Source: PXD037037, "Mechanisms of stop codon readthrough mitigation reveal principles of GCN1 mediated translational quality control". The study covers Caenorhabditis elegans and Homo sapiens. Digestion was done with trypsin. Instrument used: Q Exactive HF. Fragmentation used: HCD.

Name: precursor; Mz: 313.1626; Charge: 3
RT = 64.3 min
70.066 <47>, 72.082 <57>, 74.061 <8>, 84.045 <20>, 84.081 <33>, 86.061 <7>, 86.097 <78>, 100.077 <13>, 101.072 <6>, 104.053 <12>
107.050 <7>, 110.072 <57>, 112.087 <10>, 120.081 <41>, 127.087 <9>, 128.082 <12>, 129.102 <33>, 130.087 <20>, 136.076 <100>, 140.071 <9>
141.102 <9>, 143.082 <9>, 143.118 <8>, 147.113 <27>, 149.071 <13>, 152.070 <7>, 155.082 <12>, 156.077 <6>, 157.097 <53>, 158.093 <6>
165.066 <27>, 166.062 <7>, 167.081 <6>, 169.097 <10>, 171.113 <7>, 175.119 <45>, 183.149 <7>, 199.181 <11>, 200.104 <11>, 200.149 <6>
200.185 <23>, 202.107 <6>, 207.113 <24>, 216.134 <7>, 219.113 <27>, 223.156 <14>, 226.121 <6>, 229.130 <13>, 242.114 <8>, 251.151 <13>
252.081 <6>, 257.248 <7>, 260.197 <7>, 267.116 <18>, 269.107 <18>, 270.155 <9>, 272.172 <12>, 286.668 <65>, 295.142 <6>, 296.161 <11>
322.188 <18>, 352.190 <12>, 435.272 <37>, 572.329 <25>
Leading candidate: AYMHIFR [0.99]
Share of listed intensity explained: 46%
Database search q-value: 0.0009
From protein: GB1/RHD3-type G domain-containing protein (atln-1, Q9BMU4)
Stretches of unproven order: A1-Y2
Interpreted peaks: 175.119 (y1), 322.188 (y2), 435.272 (y3), 572.329 (y4), 286.668 (y4(2+)), 352.190 (y5(2+)), 158.093 (y1-17), 207.113 (a2), 223.156 (HI-28 internal), 251.151 (HI internal), 269.107 (MH internal), 86.097 (imm(L/I)), 104.053 (imm(M)), 110.072 (imm(H)), 112.087 (imm(R-17)), 120.081 (imm(F)), 136.076 (imm(Y))